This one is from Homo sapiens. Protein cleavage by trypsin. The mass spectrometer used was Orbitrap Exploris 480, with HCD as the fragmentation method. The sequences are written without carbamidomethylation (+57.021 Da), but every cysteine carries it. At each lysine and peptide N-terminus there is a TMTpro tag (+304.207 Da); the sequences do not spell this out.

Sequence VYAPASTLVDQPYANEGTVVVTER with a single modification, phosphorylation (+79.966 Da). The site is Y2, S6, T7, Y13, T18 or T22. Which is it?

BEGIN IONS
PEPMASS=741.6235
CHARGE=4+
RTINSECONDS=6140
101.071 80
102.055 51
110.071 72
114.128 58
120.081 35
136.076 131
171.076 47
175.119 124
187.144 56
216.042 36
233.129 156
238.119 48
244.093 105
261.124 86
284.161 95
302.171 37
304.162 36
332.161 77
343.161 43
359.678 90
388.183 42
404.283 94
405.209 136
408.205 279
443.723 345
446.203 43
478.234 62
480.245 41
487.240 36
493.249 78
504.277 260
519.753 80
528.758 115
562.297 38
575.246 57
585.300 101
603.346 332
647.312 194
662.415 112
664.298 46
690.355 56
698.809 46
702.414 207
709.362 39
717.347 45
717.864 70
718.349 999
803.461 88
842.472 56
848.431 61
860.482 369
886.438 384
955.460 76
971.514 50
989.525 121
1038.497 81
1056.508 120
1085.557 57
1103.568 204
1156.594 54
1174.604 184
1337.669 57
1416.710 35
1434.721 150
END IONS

The assignment to Y2 agrees with b2 at 647.312, b3 at 718.349 and b5 at 886.438, while the assignment to S6 does not. The observation of b2 at 647.312, b3 at 718.349 and b5 at 886.438 is consistent with Y2 and inconsistent with T7. Agreement with b2 at 647.312, b3 at 718.349 and b5 at 886.438 is found for Y2 but not for Y13. The position is Y2, as in VY(+79.97)APASTLVDQPYANEGTVVVTER.

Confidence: confident, 99%
Peak assignments:
- b3, 718.349
- b5, 886.438
- y8, 860.482
- y5, 603.346
- y4, 504.277
- y6, 702.414
- y10, 1103.568
- b2, 647.312
- y11, 1174.604
- PY-CO internal, 233.129
- y13, 1434.721
- y3, 405.209
- imm. Y, 136.076
- y1, 175.119
- y9, 989.525
- b7-H2O, 1056.508
- DQ internal, 244.093
- STL-H2O internal, 284.161
- b1, 404.283
- y7, 803.461
- PY internal, 261.124
- imm. Q, 101.071
- PYA internal, 332.161
- b6-H2O, 955.460
- y13++, 717.864
- y12, 1337.669
- PYANE internal, 575.246
- y10-H2O, 1085.557
- y8-H2O, 842.472
- a3, 690.355
- y11-H2O, 1156.594
- imm. E, 102.055
- y9-H2O, 971.514
- PYAN internal, 446.203
- VDQ internal, 343.161
- y3-NH3, 388.183
- STL internal, 302.171
- y2, 304.162
- imm. Y(ph), 216.042
- y13-H2O, 1416.710